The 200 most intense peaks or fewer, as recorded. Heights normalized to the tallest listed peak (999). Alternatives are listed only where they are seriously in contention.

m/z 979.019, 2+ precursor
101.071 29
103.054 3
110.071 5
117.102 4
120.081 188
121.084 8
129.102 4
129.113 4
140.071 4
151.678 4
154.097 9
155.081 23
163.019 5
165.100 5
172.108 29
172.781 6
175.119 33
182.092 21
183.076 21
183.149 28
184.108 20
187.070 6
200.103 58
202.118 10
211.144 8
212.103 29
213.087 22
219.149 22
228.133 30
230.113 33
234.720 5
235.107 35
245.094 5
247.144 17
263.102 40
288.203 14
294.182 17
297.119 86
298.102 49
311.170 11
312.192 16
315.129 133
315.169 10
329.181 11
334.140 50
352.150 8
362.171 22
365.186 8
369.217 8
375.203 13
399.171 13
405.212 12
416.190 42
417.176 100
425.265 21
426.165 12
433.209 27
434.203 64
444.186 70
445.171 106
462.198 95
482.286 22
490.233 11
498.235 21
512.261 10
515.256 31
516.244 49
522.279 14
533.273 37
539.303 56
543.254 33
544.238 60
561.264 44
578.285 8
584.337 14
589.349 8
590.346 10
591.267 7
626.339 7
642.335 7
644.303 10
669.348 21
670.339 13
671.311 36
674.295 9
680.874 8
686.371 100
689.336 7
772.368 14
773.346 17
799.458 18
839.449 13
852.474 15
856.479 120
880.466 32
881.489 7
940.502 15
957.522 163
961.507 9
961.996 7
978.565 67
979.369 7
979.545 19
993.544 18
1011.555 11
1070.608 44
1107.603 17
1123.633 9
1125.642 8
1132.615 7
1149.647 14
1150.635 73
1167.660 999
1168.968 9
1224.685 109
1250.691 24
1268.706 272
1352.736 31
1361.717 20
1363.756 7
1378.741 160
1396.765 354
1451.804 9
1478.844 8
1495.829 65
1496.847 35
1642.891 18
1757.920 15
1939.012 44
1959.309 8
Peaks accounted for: y1+ = 175.119 | y2+ = 288.203 | y3+ = 425.265 | y4+ = 482.286 | y5+ = 539.303 | y6+ = 686.371 | y7+ = 799.458 | y8+ = 856.479 | y9+ = 957.522 | y10+ = 1070.608 | y11+ = 1167.660 | y11++ = 584.337 | y12+ = 1268.706 | y13+ = 1396.765 | y14+ = 1495.829 | y15+ = 1642.891 | y16+ = 1757.920 | b2+ = 200.103 | b3+ = 315.129 | b4+ = 462.198 | b5+ = 561.264 | y5-NH3+ = 522.279 | y6-NH3+ = 669.348 | y8-NH3+ = 839.449 | y9-NH3+ = 940.502 | y11-H2O+ = 1149.647 | y11-NH3+ = 1150.635 | y12-H2O+ = 1250.691 | y12-NH3++ = 626.339 | y13-H2O+ = 1378.741 | b2-H2O+ = 182.092 | b2-NH3+ = 183.076 | b3-H2O+ = 297.119 | b3-NH3+ = 298.102 | b4-H2O+ = 444.186 | b4-NH3+ = 445.171 | b5-H2O+ = 543.254 | b5-NH3+ = 544.238 | b6-H2O+ = 671.311 | b7-H2O+ = 772.368 | b7-NH3+ = 773.346 | a1+ = 101.071 | a2+ = 172.108 | a4+ = 434.203 | a5+ = 533.273 | int. PI-CO = 183.149 | int. AD = 187.070 | int. QT-CO = 202.118 | int. PI = 211.144 | int. QT-H2O = 212.103 | int. FV-CO = 219.149 | int. VQ = 228.133 | int. QT = 230.113 | int. DF-CO = 235.107 | int. FV = 247.144 | int. DF = 263.102 | int. TPI-H2O = 294.182 | int. VQT-H2O = 311.170 | int. TPI = 312.192 | int. VQT = 329.181 | int. ADF = 334.140 | int. DFV = 362.171 | int. FVQ = 375.203 | int. ADFV = 433.209 | immonium H = 110.071 | immonium F = 120.081 | immonium R = 129.113 | immonium F M+1 = 121.084
Sequence: QADFVQTPITGIFGGHIR
Confidence: confident, 99%
Mods: none
Molecular formula: C89H137N25O25
Bonds covered: 16 of 17
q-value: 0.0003
Observed mass: 1956.023 Da

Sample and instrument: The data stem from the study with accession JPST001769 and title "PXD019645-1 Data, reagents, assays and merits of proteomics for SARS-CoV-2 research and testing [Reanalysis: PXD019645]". Enzyme used for proteolysis: trypsin. The mass spectrometer used for acquisition was Orbitrap Fusion Lumos.